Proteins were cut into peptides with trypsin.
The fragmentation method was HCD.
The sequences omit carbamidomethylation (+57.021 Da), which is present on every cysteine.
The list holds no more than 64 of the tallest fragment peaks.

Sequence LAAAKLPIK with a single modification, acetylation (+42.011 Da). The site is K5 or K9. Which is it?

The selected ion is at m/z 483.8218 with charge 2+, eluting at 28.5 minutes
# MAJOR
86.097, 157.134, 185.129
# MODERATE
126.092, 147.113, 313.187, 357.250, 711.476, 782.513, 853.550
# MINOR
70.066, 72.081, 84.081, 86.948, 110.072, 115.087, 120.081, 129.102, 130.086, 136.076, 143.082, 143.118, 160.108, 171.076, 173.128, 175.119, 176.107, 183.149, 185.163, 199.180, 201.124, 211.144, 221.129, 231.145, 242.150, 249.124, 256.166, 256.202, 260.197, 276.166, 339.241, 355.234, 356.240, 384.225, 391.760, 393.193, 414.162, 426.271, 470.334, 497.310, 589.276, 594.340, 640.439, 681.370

LAAAK[Acetyl]LPIK, modified at K5. A modification at K5 accounts for y1 at 147.113, y3 at 357.250 and y4 at 470.334, whereas one at K9 does not.

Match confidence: very likely
Fragment assignments: {"Imm-L/I": 86.097, "a2": 157.134, "b2": 185.129, "y3": 357.250, "y7": 782.513, "int AAK[Acetyl]": 313.187, "Imm-K(ac)-NH3": 126.092, "y6": 711.476, "y1": 147.113, "y8": 853.550, "y5": 640.439, "Imm-P": 70.066, "b3": 256.166, "int LP": 211.144, "int LP-CO": 183.149, "y4": 470.334, "int AA-CO": 115.087, "Imm-K-NH3": 84.081, "int AA": 143.082, "y1-H2O": 129.102, "y7++": 391.760, "int AK[Acetyl]": 242.150, "y1-NH3": 130.086, "int AAAK[Acetyl]": 384.225, "int AAK[Acetyl]L": 426.271, "y6++": 356.240, "y2": 260.197, "Imm-K(ac)": 143.118, "b5": 497.310, "int AK[Acetyl]L": 355.234, "y3-H2O": 339.241}